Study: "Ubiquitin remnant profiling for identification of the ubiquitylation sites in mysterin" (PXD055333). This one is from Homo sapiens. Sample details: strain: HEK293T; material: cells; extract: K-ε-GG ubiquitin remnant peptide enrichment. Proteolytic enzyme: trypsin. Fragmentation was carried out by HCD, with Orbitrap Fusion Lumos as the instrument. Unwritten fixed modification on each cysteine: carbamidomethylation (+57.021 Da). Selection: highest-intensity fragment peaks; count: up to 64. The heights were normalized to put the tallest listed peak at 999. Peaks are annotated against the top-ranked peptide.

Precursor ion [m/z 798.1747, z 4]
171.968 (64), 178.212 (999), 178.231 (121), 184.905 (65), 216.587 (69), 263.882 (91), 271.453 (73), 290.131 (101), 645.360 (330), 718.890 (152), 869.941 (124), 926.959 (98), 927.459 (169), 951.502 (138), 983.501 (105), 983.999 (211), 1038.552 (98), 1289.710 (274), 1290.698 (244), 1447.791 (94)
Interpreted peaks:
y9 951.502
y12 1289.710
y12++ 645.360
y13++ 718.890
y16++ 926.959
y17++ 983.501
y16++ 13C 927.459
y17++ 13C 983.999
Best match: LDVGK(gg)VLQASVLDDWFPLQGGQGQVHLR, probability 0.60